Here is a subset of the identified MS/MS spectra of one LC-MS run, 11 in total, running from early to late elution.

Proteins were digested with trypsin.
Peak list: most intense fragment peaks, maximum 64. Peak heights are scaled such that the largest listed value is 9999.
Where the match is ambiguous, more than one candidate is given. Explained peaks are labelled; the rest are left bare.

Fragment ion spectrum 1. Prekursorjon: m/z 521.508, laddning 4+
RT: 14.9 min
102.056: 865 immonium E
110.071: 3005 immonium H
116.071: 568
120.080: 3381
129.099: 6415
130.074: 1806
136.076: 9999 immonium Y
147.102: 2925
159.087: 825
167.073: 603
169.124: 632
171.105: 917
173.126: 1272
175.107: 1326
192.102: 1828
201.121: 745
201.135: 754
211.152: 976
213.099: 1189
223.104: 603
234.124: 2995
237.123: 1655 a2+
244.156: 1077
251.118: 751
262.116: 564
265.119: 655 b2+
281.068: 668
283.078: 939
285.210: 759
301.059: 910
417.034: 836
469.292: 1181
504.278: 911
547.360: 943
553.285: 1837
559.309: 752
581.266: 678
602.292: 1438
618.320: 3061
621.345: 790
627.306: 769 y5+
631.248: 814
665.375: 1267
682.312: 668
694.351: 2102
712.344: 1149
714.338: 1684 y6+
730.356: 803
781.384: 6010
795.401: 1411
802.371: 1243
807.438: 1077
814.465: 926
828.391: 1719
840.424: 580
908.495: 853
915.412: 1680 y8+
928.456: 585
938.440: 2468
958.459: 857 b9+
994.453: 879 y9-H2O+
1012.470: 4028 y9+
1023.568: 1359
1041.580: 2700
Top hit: YTTGDHIGILPSNSDEHVK (high, 90%)
Formula: C90H139N25O32
Intensity explained: 26%

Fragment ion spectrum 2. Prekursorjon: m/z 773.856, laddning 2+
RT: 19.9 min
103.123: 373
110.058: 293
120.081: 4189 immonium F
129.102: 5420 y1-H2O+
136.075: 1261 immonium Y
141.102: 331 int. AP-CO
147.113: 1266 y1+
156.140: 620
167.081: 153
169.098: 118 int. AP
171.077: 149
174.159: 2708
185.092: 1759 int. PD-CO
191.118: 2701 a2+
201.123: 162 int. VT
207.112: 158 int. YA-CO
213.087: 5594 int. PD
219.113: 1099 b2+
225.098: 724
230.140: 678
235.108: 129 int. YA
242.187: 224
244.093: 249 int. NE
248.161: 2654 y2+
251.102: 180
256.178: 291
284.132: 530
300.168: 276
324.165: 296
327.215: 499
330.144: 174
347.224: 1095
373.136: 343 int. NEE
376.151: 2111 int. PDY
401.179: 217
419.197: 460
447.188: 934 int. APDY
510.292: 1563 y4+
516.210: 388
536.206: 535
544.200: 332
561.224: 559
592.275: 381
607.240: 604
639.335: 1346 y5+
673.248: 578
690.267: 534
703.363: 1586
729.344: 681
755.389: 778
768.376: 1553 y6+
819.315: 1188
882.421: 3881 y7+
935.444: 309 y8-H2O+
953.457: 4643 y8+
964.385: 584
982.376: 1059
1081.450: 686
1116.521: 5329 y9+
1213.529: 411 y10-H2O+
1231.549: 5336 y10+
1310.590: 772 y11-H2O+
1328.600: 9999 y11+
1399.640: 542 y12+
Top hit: FAPDYANEEYVTK (very high, 99%)
Formula: C71H99N15O24
Intensity explained: 76%

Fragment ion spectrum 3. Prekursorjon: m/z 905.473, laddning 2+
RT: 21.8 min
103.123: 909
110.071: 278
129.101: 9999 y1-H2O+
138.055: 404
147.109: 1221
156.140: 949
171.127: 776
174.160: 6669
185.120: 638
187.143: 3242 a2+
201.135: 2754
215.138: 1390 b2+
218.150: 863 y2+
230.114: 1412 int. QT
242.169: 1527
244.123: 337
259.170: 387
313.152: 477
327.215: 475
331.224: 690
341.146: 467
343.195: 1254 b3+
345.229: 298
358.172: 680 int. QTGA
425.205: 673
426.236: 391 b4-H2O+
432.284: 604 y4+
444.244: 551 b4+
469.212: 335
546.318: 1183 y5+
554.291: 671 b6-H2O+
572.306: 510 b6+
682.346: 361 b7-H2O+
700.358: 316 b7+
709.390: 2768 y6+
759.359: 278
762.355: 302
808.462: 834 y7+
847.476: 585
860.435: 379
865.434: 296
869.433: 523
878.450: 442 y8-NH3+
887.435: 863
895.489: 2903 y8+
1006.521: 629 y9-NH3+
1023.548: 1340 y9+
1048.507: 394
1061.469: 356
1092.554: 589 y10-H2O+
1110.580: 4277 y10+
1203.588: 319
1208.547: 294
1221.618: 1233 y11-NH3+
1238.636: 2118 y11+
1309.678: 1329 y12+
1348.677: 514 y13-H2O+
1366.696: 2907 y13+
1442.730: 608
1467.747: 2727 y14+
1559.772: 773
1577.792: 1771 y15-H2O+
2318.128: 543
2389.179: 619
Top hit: TLQTGAQSQSVYNTLAK (very high, 99%)
Formula: C77H128N22O28
Intensity explained: 65%

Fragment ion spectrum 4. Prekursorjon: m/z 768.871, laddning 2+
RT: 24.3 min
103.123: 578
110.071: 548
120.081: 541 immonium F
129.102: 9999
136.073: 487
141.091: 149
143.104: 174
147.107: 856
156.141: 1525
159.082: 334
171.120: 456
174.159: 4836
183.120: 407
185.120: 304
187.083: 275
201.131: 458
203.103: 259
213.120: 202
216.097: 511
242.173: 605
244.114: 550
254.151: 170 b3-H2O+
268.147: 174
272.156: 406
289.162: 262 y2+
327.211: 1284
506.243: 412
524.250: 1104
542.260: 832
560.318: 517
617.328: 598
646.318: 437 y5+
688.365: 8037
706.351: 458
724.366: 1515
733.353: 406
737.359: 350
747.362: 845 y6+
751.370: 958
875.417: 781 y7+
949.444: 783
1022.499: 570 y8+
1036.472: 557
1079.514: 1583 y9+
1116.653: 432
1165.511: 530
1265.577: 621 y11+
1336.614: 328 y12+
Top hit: LSAGEGFQTDLENR (high, 90%)
Formula: C64H101N19O25
Intensity explained: 13%

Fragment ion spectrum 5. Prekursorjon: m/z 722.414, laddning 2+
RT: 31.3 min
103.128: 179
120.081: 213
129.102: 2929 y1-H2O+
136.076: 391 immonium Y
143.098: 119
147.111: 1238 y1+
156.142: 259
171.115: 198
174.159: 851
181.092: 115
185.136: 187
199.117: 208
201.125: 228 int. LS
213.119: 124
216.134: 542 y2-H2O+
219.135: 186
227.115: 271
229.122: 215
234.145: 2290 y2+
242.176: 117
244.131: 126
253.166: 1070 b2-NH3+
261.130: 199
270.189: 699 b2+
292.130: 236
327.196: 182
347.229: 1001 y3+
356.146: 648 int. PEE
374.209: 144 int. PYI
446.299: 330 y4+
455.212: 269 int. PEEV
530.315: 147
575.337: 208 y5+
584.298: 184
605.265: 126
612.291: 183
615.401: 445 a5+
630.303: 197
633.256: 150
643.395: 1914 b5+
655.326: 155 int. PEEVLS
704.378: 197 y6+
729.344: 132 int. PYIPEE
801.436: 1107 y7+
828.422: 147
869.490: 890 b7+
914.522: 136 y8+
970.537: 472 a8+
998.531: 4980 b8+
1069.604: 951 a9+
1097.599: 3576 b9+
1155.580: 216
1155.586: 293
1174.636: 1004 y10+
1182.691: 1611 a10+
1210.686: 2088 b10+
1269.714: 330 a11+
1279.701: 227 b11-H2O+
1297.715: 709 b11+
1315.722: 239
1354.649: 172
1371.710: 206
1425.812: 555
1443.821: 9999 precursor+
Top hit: LRPYIPEEVLSK (very high, 99%)
Formula: C67H110N16O19
Intensity explained: 86%

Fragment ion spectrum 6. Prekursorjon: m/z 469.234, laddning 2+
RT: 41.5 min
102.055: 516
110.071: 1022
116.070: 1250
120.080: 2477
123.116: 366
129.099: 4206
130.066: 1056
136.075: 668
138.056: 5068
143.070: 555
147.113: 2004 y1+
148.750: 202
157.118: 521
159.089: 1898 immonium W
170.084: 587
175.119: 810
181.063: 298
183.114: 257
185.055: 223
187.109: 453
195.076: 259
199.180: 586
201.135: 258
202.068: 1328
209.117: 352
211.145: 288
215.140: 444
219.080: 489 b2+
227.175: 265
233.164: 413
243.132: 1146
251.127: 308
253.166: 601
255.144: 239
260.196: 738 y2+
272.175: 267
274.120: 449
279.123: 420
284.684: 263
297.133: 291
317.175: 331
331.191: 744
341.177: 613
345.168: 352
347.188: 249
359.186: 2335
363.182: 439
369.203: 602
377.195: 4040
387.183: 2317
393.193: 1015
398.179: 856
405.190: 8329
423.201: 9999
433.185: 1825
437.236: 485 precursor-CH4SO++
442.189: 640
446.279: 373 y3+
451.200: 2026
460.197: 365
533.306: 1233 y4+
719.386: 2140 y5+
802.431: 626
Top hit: AM[Oxidation]WSWLK (high, 90%)
Formula: C45H64N10O10S
Intensity explained: 12%

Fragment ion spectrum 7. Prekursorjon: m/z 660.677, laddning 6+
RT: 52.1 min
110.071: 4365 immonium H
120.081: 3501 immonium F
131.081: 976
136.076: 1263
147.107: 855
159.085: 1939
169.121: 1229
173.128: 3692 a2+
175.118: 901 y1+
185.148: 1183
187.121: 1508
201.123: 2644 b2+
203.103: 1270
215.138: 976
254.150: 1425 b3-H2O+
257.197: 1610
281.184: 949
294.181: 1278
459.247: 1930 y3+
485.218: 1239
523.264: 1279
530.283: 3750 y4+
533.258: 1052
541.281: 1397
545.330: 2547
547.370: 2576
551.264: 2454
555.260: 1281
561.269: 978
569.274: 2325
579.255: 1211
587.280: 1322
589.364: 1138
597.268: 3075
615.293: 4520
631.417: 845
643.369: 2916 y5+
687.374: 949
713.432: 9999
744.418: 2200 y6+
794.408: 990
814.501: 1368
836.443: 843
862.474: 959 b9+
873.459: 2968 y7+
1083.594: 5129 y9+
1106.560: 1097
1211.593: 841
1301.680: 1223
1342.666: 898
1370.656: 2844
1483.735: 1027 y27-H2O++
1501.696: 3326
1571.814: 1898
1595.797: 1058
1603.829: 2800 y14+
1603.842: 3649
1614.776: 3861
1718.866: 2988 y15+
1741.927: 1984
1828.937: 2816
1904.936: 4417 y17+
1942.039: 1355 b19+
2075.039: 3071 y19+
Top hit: LSALSGHPVIWVATHDSIGLGEDGPTHQPIETLAHFR (high, 90%)
Formula: C178H272N50O53
Intensity explained: 38%

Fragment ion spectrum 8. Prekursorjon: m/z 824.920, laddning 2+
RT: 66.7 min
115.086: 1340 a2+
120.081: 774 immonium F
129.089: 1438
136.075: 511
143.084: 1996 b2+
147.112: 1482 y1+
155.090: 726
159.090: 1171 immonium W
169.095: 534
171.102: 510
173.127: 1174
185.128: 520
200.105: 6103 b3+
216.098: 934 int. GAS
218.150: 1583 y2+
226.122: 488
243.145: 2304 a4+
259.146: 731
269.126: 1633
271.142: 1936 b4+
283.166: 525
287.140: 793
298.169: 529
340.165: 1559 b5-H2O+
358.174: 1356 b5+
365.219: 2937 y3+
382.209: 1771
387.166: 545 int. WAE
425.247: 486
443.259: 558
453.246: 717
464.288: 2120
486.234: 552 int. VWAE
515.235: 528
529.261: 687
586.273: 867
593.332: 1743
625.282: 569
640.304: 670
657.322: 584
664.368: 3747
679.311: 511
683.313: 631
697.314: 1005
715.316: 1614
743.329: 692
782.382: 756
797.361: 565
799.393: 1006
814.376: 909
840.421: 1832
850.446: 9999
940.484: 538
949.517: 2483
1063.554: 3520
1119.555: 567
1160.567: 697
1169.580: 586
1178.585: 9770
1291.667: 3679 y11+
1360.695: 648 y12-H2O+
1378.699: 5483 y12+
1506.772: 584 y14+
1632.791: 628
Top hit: AAGASVDNVWAEIFAK (high, 90%)
Formula: C75H113N19O23
Intensity explained: 37%

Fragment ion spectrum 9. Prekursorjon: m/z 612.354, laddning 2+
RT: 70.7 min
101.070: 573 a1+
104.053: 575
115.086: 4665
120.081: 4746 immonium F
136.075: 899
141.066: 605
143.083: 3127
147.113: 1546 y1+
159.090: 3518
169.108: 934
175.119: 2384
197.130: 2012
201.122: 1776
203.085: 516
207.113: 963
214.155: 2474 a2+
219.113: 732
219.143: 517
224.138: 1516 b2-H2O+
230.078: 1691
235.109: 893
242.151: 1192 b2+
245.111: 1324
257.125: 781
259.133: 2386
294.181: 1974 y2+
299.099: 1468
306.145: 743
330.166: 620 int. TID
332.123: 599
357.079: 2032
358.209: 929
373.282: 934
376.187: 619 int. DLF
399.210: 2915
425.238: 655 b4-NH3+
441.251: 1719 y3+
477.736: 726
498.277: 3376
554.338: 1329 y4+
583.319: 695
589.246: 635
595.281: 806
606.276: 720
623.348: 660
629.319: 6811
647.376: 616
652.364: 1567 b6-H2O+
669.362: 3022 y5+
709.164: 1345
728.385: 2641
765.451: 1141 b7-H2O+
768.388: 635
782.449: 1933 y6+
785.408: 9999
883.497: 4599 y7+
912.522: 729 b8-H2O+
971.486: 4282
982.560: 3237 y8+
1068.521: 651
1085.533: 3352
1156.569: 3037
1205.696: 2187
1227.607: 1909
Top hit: QLVTIDLFFK (very high, 99%)
Formula: C60H94N12O15
Intensity explained: 29%
Another precursor seems to contribute: AANDSFAANWGVMVSHR (3+), giving b2+ 143.083, y1+ 175.119, b3+ 257.125, y3+ 399.210, y4+ 498.277, y5+ 629.319, y6+ 728.385, y7+ 785.408, y8+ 971.486, y9+ 1085.533, y10+ 1156.569, y11+ 1227.607

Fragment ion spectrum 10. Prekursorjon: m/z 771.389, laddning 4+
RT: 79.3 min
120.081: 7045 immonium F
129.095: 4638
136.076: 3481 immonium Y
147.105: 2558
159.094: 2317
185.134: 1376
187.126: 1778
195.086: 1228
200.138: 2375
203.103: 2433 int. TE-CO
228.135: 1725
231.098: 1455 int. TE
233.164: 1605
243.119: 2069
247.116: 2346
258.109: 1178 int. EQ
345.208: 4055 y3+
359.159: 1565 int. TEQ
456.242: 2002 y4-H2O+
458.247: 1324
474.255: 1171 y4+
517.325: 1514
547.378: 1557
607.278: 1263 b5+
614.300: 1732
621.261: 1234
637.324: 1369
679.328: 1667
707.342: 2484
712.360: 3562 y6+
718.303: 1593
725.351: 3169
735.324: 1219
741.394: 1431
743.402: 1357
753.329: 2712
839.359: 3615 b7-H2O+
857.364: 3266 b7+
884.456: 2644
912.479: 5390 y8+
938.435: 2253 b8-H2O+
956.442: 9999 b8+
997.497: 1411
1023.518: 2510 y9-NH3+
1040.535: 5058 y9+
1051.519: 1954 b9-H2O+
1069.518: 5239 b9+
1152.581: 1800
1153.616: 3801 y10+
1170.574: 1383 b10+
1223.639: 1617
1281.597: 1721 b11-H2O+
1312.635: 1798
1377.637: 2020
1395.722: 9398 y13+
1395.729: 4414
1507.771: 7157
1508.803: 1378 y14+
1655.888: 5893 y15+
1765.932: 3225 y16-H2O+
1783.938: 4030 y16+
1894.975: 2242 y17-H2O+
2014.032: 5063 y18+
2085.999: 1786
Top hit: KYADEYSVLTEQFIGNALQSITHEPTK (very high, 99%)
Formula: C138H212N34O46
Intensity explained: 59%

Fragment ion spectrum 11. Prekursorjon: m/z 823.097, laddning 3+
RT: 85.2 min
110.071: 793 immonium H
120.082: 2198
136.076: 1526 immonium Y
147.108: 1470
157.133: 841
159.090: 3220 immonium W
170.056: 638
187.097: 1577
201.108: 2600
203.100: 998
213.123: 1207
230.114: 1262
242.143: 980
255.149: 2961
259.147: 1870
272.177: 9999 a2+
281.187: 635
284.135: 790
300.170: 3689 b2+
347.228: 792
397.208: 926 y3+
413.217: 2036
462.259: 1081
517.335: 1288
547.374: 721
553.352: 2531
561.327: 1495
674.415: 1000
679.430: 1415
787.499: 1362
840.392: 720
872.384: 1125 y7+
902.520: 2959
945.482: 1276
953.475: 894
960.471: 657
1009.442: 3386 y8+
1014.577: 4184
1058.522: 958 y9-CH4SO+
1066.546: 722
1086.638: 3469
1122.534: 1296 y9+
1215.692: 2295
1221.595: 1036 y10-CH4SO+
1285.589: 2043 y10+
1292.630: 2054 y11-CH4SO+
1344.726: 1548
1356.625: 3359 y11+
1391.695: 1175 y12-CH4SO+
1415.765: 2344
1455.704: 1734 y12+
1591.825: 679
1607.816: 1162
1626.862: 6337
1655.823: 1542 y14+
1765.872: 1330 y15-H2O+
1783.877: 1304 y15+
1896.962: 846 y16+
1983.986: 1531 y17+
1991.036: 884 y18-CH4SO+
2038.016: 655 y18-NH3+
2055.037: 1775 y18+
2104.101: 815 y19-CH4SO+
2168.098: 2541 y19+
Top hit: WILASLQSLVAYIHQEM[Oxidation]ASYK (very high, 99%)
Formula: C114H175N27O32S
Intensity explained: 45%